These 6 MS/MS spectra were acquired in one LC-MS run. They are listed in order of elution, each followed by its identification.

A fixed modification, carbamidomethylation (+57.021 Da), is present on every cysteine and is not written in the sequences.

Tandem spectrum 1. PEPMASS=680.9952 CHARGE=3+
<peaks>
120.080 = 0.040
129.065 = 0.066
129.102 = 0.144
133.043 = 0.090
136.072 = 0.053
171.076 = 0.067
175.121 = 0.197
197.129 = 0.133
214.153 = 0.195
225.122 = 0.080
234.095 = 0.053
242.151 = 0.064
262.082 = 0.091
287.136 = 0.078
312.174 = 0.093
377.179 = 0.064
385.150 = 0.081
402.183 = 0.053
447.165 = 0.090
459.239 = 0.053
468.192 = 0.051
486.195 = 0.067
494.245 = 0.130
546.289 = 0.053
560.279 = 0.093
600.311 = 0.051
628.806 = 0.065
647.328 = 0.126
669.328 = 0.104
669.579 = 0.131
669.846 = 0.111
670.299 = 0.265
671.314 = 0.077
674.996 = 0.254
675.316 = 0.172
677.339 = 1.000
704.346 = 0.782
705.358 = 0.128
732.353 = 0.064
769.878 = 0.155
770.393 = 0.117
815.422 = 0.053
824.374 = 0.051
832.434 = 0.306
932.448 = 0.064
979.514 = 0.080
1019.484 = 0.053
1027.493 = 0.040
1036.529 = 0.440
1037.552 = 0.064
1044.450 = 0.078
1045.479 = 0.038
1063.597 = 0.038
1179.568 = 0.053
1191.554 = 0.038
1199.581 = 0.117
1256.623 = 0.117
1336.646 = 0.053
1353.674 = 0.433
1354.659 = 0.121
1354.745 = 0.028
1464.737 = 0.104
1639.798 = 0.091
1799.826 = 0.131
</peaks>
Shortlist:
* QLCTGQPGYGFKGSTFHR	99%
Elemental formula: C90H133N27O26S
Order not shown by the fragments: Q1-L2, G5-Q6, S14-T15
Assigned peaks:
| m/z | ion |
|---|---|
| 677.34 | y12++ |
| 704.35 | y6 |
| 1036.53 | y9 |
| 1353.67 | y12 |
| 832.43 | y7 |
| 670.30 | b6-H2O |
| 675.00 | precursor-H2O+++ |
| 175.12 | y1 |
| 214.15 | a2 |
| 675.32 | precursor-NH3+++ |
| 769.88 | y14++ |
| 1799.83 | y16 |
| 647.33 | y5 |
| 1199.58 | y10 |
| 1256.62 | y11 |
| 669.33 | b12++ |
| 312.17 | y2 |
| 1639.80 | y15 |
| 133.04 | imm C(cam) |
| 447.17 | int(CTGQ) |
| 385.15 | b3-NH3 |
| 225.12 | b2-NH3 |
| 979.51 | y8 |
| 287.14 | int(TGQ) |
| 1044.45 | b10-H2O |
| 486.20 | b4-NH3 |
| 628.81 | y11++ |
| 732.35 | b14-H2O++ |
| 242.15 | b2 |
| 402.18 | b3 |
| 459.24 | y3 |
| 815.42 | y7-NH3 |
| 1336.65 | y12-NH3 |
| 600.31 | y10++ |
| 824.37 | b8-H2O |
| 120.08 | imm F |

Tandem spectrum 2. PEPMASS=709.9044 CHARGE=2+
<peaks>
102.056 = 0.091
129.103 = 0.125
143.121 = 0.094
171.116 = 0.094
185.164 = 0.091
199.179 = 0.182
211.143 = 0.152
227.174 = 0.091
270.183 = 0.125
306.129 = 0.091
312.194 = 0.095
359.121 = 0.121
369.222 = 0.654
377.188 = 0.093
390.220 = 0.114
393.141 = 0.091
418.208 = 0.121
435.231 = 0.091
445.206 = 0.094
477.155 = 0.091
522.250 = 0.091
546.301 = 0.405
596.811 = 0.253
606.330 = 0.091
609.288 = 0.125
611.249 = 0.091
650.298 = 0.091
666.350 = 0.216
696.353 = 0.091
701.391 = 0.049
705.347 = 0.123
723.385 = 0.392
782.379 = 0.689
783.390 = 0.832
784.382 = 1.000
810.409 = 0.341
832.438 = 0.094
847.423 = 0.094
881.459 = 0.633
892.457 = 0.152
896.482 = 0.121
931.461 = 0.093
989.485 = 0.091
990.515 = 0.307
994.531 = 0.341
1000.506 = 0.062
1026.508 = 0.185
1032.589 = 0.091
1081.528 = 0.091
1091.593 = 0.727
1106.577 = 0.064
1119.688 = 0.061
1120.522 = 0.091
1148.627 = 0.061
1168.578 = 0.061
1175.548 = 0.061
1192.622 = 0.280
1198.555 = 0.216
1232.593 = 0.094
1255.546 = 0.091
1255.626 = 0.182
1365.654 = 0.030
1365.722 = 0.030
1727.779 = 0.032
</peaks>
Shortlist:
* LITPLASGPAEPPR	99%
Elemental formula: C64H107N17O19
Order not shown by the fragments: P9-E11, P12-R14
Assigned peaks:
| m/z | ion |
|---|---|
| 1091.59 | y11 |
| 369.22 | y3 |
| 881.46 | y9 |
| 546.30 | y11++ |
| 723.39 | y7 |
| 810.41 | y8 |
| 994.53 | y10 |
| 1192.62 | y12 |
| 596.81 | y12++ |
| 666.35 | y6 |
| 199.18 | a2 |
| 102.06 | imm E |
| 227.17 | b2 |
| 1032.59 | b11-H2O |
| 701.39 | precursor-NH3++ |

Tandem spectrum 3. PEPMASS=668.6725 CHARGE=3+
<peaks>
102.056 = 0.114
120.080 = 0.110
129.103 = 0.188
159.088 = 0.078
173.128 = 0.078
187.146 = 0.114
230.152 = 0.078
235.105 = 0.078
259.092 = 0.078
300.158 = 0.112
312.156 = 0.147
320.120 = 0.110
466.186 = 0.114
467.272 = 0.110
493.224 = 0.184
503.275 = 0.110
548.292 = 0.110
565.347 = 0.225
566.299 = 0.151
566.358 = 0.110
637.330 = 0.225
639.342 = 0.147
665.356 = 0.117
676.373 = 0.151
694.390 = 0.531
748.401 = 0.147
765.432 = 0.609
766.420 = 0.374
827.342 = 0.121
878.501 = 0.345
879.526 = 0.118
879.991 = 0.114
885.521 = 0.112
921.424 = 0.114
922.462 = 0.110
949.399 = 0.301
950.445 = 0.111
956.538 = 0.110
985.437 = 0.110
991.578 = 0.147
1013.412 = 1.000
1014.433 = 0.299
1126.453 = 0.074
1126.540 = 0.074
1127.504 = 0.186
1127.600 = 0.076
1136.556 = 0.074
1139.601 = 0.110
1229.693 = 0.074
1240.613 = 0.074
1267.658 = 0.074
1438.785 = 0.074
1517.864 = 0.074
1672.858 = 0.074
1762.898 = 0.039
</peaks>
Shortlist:
* M[Oxidation]DNRFFGELLAEVYRK	90%
Elemental formula: C90H138N24O26S
Order not shown by the fragments: M1-F6, G7-E8, V13-K16
Assigned peaks:
| m/z | ion |
|---|---|
| 1013.41 | b8 |
| 765.43 | y6 |
| 694.39 | y5 |
| 878.50 | y7 |
| 565.35 | y4 |
| 129.10 | y1-H2O |
| 676.37 | y5-H2O |
| 748.40 | y6-NH3 |
| 991.58 | y8 |
| 827.34 | b6 |
| 102.06 | imm E |
| 120.08 | imm F |

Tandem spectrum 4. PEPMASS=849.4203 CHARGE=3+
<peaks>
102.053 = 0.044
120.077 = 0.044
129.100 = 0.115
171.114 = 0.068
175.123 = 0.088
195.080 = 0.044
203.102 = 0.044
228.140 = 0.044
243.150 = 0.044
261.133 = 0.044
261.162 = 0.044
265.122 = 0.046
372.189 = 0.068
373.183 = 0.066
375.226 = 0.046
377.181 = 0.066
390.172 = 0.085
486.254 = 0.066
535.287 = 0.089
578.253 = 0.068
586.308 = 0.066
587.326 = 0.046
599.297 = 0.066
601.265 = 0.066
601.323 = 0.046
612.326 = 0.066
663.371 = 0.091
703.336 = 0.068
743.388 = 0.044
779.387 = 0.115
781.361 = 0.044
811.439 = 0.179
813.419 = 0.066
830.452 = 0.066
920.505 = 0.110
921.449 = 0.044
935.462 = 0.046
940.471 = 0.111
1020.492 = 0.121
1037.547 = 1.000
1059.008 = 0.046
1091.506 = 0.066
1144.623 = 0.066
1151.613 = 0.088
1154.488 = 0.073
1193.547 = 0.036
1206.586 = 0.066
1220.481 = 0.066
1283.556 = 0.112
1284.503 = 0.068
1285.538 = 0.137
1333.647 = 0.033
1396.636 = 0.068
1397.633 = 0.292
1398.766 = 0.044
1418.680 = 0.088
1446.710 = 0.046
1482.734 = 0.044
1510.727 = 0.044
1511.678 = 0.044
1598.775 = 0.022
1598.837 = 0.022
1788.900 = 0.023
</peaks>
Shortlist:
* RVFIM[Oxidation]DSCEELIPEYLNFVR	90%
Elemental formula: C114H176N28O34S2
Order not shown by the fragments: R1-M5, D6-E9, Y15-V19
Assigned peaks:
| m/z | ion |
|---|---|
| 1037.55 | y8 |
| 811.44 | y6 |
| 1283.56 | b10 |
| 940.47 | y7 |
| 663.37 | b5 |
| 175.12 | y1 |
| 1154.49 | b9 |
| 1396.64 | b11 |
| 120.08 | b2-NH3++ |

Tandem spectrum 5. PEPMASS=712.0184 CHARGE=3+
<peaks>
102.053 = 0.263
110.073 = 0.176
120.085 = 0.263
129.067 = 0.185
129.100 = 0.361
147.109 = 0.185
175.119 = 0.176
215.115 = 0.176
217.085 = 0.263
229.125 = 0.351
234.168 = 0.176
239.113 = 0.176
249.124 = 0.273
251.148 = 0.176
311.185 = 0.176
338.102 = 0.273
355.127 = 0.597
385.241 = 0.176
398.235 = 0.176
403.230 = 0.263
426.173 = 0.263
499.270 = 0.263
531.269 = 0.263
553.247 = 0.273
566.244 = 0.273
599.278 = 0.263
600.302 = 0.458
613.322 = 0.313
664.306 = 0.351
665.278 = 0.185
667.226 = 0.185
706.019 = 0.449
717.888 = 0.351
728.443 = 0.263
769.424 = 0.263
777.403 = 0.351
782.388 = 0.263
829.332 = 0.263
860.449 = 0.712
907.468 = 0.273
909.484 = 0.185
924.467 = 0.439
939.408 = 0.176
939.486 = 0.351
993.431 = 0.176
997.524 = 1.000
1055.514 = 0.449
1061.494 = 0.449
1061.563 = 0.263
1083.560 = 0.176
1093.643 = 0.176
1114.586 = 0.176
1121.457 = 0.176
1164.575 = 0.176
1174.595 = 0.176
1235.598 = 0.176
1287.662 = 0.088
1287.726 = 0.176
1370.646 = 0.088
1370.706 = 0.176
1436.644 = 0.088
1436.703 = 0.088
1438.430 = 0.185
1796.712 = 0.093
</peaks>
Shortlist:
* QQDAQEFLLHFINM[Oxidation]VER	99%
Elemental formula: C94H144N26O29S
Order not shown by the fragments: Q1-Q5, F7-L8, N13-M14, V15-E16
Assigned peaks:
| m/z | ion |
|---|---|
| 997.52 | y8-CH4SO |
| 355.13 | b3-NH3 |
| 706.02 | precursor-H2O+++ |
| 1055.51 | b9-H2O |
| 924.47 | y7 |
| 664.31 | y5 |
| 717.89 | y11++ |
| 777.40 | y6 |
| 553.25 | b5-H2O |
| 403.23 | y3 |
| 531.27 | y8++ |
| 782.39 | y12++ |
| 829.33 | b7-H2O |
| 110.07 | imm H |
| 175.12 | y1 |
| 239.11 | b2-H2O |
| 1174.60 | y9 |

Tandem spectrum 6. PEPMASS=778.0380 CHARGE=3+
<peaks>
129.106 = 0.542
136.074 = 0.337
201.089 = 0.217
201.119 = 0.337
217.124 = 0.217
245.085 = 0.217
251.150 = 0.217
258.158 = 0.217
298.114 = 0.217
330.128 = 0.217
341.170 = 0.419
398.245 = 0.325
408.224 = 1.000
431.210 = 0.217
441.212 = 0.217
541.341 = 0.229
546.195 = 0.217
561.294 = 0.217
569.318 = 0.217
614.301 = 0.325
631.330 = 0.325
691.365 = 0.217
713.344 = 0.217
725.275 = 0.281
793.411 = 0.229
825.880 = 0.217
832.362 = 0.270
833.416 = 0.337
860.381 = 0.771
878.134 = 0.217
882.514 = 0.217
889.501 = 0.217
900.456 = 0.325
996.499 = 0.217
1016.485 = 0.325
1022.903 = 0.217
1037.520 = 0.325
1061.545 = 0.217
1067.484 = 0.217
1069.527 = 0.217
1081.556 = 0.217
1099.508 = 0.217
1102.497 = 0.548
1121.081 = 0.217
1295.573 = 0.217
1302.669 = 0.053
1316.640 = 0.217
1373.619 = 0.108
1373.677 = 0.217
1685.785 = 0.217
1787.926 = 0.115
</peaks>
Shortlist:
* M[Oxidation]GDQLAEVVGTLSDDYTIGFGK	90%
Elemental formula: C101H158N24O37S
Order not shown by the fragments: M1-V8, T11-L12, S13-D14, D15-I18, G19-K22
Assigned peaks:
| m/z | ion |
|---|---|
| 408.22 | y4 |
| 860.38 | b8 |
| 1102.50 | y10 |
| 136.07 | imm Y |
| 900.46 | y8 |
| 1016.49 | b10 |
| 1099.51 | b11-H2O |
| 1316.64 | y12 |
| 1373.68 | y13 |

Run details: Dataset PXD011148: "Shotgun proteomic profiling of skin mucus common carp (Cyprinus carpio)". The sample was sourced from Cyprinus carpio. Recorded for this sample: material: skin mucus; treatment: Ichthyophthirius multifiliis exposure by cohabitation; time: 9 days post-exposure; group: exposed 9 days. Proteins were proteolysed with trypsin. The peptides were measured on TripleTOF 5600.